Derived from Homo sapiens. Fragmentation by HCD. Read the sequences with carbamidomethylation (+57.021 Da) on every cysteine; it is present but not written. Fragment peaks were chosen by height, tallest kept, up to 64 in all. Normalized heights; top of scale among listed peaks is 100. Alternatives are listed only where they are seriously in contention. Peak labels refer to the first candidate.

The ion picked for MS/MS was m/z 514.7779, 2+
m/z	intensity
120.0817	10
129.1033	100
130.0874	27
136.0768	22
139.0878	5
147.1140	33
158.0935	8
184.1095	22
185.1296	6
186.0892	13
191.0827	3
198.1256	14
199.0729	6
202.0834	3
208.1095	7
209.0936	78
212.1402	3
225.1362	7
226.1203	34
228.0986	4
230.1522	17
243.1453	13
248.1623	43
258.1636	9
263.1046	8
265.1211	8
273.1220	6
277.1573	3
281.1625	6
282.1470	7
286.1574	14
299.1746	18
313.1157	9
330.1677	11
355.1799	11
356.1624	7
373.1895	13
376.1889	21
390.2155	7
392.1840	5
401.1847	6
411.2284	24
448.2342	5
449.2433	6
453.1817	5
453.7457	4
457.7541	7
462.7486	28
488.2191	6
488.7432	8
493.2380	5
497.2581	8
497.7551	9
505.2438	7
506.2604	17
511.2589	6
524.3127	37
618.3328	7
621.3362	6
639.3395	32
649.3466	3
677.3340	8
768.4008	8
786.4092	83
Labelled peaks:
129.1033	y1-H2O
786.4092	y6
248.1623	y2
524.3127	y4
226.1203	b2-NH3
147.1140	y1
639.3395	y5
130.0874	y1-NH3
411.2284	y3
136.0768	imm(Y)
376.1889	FDL internal
506.2604	parent-NH3^2+
230.1522	y2-H2O
373.1895	b3-NH3
243.1453	b2
120.0817	imm(F)
265.1211	YT internal
263.1046	FD internal
768.4008	y6-H2O
225.1362	b2-H2O
390.2155	b3
457.7541	y7^2+
618.3328	b5
505.2438	b4
488.2191	b4-NH3
449.2433	y7-NH3^2+
621.3362	y5-H2O
392.1840	DLY internal
277.1573	LY internal
Sequence: NKFDLYTK
Confidence in the match: firm, 99%
Modifications: none
Chemical formula: C48H73N11O14
Precursor mass error: +7.2 ppm
Explained intensity: 63%
Protein: Inositol oxygenase (MIOX, Q9UGB7)
Residues: 250-257
Measured neutral mass: 1027.541 Da